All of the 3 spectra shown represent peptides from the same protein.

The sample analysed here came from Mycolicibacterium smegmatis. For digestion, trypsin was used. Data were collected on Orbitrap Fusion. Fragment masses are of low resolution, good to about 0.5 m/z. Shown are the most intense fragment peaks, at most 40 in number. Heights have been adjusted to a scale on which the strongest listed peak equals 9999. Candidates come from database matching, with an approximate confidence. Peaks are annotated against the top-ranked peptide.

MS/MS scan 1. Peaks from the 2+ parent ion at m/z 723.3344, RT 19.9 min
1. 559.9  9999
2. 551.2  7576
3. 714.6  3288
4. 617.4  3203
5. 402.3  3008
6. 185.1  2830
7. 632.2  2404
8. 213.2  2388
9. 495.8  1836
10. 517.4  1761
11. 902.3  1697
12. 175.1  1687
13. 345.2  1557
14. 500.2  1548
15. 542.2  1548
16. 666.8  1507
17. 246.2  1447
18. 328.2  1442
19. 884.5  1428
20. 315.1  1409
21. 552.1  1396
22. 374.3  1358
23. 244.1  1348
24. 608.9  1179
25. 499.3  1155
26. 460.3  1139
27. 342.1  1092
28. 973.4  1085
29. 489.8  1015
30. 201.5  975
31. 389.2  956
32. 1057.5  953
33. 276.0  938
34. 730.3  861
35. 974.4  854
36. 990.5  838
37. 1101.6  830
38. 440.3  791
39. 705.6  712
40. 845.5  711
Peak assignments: 175.1 (y(1) +R), 246.2 (y(2) +A), 402.3 (y(3) +R), 517.4 (y(4) +D), 632.2 (y(5) +D), 374.3 (y(6) 2+ +D), 460.3 (y(8) 2+ +GD), 990.5 (y(9) +A), 495.8 (y(9) 2+), 559.9 (y(10) 2+ +Q), 617.4 (y(11) 2+ +D), 666.8 (y(12) 2+ +V), 213.2 (b(2) +LV), 328.2 (b(3) +D), 500.2 (y(4)-NH3), 730.3 (y(6)-NH3), 845.5 (y(7)-NH3), 973.4 (y(9)-NH3), 185.1 (a(2)), 499.3 (a(5) or y(4)-H2O), 714.6 (p-H2O 2+), 974.4 (y(9)-NH3 M+1)
Match: LVDQAGDDDDRAR (99%)

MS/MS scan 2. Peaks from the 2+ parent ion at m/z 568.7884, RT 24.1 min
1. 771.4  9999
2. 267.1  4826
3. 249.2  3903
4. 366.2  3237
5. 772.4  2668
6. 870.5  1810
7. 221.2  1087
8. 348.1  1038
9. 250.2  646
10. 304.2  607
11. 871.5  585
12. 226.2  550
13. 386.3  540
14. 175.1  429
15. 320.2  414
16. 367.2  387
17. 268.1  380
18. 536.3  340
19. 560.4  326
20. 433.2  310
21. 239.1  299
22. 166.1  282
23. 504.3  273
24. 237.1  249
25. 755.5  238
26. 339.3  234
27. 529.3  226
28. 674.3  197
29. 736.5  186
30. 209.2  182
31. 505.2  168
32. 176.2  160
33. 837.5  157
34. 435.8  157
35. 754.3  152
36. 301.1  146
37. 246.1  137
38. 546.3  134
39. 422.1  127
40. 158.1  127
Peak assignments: 175.1 (y(1) +R), 304.2 (y(2) +E), 433.2 (y(3) +E), 771.4 (y(6) +PQI), 386.3 (y(6) 2+), 870.5 (y(7) +V), 504.3 (y(8) 2+ +H), 267.1 (b(2) +EH), 366.2 (b(3) +V), 529.3 (y(4)-NH3), 249.2 (b(2)-H2O), 348.1 (b(3)-H2O), 239.1 (a(2)), 367.2 (b(3) M+1), 772.4 (y(6) M+1), 871.5 (y(7) M+1)
Match: EHVPQIEER (99%)

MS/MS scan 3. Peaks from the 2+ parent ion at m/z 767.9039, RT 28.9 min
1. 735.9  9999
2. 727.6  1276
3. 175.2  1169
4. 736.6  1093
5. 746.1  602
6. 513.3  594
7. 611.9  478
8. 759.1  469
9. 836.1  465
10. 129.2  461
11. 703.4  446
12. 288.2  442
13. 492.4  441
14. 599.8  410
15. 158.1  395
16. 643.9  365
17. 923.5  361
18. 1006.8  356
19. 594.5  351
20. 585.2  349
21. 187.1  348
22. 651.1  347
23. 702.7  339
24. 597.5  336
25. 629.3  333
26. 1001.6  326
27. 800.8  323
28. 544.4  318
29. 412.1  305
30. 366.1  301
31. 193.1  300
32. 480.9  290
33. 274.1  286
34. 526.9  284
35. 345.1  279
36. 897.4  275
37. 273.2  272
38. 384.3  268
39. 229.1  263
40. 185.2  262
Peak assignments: 175.2 (y(1) +R), 274.1 (y(2) +V), 345.1 (y(3) +A), 492.4 (y(4) +M[Oxidation]), 923.5 (y(9)), 513.3 (b(4)), 158.1 (y(1)-NH3), 594.5 (b(5)-H2O), 759.1 (p-H2O 2+)
Match: NRELVSATTAM[Oxidation]AVR (99%)

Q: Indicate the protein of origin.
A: Maltokinase (mak, A0R6D9).

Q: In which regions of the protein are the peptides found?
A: NRELVSATTAMAVR (19-32), EHVPQIEER (279-287), LVDQAGDDDDRAR (358-370).

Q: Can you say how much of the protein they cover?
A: That is 36 of 441 residues, so 8%.